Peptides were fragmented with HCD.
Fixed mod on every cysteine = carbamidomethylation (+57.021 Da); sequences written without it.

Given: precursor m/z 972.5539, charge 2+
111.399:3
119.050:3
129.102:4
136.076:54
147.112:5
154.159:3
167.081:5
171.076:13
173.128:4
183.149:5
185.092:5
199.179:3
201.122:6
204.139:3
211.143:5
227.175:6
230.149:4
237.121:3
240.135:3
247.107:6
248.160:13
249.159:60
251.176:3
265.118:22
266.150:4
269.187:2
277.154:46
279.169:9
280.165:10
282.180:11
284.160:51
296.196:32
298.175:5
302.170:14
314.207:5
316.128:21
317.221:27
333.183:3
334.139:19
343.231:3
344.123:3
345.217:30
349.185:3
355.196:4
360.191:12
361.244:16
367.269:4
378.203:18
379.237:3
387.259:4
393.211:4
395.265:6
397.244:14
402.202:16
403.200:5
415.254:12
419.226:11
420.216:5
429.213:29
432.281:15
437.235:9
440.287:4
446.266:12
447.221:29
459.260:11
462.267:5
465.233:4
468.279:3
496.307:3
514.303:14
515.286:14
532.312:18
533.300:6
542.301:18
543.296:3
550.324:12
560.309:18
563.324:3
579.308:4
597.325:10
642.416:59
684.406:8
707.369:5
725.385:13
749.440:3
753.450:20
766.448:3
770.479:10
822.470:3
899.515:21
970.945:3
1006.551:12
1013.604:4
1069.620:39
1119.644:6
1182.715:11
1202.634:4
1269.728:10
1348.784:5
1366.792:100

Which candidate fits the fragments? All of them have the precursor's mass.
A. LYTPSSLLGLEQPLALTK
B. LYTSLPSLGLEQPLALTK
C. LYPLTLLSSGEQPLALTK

Option B, LYTSLPSLGLEQPLALTK.

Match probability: 0.99
Peak annotations: y1-H2O 129.102 | immonium Y 136.076 | y1 147.112 | PS-H2O internal 167.081 | SL-CO internal 173.128 | LP-CO internal 183.149 | PS internal 185.092 | SL internal 201.122 | LP internal 211.143 | y2-H2O 230.149 | YT-CO internal 237.121 | YT-H2O internal 247.107 | y2 248.160 | a2 249.159 | YT internal 265.118 | b2 277.154 | SLP-H2O internal 280.165 | PLA internal 282.180 | TSL-H2O internal 284.160 | SLP internal 298.175 | TSL internal 302.170 | y3-H2O 343.231 | PSLG internal 355.196 | b3-H2O 360.191 | y3 361.244 | b3 378.203 | PLAL internal 395.265 | y4-NH3 415.254 | y4 432.281 | b4-H2O 447.221 | b4 465.233 | PSLGL internal 468.279 | b5-H2O 560.309 | PSLGLE internal 597.325 | y6 642.416 | y7-NH3 753.450 | y7 770.479 | y8 899.515 | y10 1069.620 | y11 1182.715 | y12 1269.728 | y13-H2O 1348.784 | y13 1366.792